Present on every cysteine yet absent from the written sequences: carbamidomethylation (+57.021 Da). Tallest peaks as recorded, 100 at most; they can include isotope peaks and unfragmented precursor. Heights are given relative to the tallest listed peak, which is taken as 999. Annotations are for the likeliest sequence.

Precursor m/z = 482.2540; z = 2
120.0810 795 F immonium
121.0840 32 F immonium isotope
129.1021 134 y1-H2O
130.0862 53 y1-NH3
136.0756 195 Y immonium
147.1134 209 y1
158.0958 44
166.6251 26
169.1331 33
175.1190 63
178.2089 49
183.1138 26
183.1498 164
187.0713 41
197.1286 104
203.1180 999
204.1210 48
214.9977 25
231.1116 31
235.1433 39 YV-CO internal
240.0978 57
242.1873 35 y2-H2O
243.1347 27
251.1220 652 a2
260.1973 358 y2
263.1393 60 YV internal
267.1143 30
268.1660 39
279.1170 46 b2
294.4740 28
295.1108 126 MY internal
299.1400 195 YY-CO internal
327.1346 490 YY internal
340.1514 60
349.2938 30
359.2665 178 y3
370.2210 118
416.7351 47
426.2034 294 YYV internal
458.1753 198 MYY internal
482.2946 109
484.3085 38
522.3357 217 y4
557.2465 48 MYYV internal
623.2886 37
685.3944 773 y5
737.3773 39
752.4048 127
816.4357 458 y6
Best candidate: FMYYVLK - 99%
Modified residues: none | Formula: C49H70N8O10S | Monoisotopic mass: 962.4936 Da | Precursor mass error: -0.1 ppm | Intensity explained: 70% | Cleavages seen: 6 of 6 | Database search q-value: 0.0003 | Precursor neutral mass: 962.493 Da

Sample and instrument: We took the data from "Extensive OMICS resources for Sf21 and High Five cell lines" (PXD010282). Organisms in this study: Spodoptera frugiperda and Trichoplusia ni. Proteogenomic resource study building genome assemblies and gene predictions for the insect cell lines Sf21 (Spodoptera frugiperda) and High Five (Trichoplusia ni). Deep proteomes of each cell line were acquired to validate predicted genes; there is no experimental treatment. The peptides come from proteins digested with trypsin. Where isotope peaks gave a fragment's charge, it was converted to its singly charged m/z.